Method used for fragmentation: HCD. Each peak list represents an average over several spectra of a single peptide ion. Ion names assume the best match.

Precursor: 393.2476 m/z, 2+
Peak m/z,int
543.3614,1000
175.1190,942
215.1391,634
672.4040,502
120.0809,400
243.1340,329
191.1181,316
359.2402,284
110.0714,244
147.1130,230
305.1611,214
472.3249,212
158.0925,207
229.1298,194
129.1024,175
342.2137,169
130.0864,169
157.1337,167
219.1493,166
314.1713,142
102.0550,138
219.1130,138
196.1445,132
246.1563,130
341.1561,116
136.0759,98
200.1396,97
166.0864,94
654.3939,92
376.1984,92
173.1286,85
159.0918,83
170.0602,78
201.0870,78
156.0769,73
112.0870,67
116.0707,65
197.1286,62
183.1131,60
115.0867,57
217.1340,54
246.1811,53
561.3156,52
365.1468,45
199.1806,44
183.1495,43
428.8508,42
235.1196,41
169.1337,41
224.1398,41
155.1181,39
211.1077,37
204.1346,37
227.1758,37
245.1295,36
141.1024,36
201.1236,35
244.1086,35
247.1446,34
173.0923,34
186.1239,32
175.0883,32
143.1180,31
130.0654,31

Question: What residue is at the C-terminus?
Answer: Residue: arginine (R).

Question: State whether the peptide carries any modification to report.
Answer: Nope.

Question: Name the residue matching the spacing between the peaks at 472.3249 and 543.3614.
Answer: The two peaks differ by 71.0365; this matches alanine (A), residue mass 71.0371.

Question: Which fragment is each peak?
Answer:
imm. E	102.0550
imm. R-NH3	112.0870
y1-NH3	158.0925
int(EA-CO)	173.0923
y1	175.1190
int(IL-CO)	199.1806
int(EA)	201.0870
a2	215.1391
int(IL)	227.1758
y2-NH3	229.1298
b2	243.1340
y2	246.1563
b3	314.1713
y3-NH3	342.2137
y3	359.2402
y4	472.3249
y5	543.3614
y6-H2O	654.3939
y6	672.4040

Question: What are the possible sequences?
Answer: LEAILAR
Posterior probability: 0.85
Also possible: LEALLAR (0.15)
Leucine and isoleucine cannot be told apart here.

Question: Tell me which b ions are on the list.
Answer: b2 and b3.

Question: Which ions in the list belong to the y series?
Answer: y1, y2, y3, y4, y5 and y6.

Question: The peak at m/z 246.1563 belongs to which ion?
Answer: At m/z 246.1563: y2, corresponding to the last 2 residues (AR), charge 1+.